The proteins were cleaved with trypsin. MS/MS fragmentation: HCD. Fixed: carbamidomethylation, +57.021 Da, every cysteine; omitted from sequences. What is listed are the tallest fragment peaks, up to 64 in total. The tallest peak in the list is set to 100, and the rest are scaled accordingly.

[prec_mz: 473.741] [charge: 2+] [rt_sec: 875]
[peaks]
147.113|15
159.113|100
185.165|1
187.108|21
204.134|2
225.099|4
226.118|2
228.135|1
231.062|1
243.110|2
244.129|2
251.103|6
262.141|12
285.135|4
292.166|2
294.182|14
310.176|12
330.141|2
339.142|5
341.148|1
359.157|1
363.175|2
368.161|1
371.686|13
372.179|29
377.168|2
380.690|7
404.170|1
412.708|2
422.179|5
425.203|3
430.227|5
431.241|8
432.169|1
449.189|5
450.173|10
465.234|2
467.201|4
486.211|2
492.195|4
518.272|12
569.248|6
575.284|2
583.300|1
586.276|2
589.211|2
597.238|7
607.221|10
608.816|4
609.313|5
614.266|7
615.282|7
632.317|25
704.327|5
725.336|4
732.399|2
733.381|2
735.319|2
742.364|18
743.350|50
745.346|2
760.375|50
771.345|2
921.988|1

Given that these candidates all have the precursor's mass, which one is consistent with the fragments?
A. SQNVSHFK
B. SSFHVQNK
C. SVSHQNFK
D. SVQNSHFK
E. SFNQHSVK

SVQNSHFK, listed as D. How many b and y ions does each candidate match? 6 for A, 2 for B, 6 for C, 9 for D and 3 for E.

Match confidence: near certain, 99%
Fragment matches:
147.11	y1 +K
294.18	y2 +F
431.24	y3 +H
518.27	y4 +S
632.32	y5 +N
760.38	y6 +Q
380.69	y6(2+)
430.23	y7(2+) +V
187.11	b2 +SV
742.36	y6-H2O
743.35	y6-NH3
371.69	y6-H2O(2+)
372.18	y6-NH3(2+)
159.11	a2
225.10	SH internal
228.14	VQ internal
243.11	QN internal
285.14	HF internal
330.14	QNS internal
339.14	NSH internal
467.20	QNSH internal
486.21	NSHF internal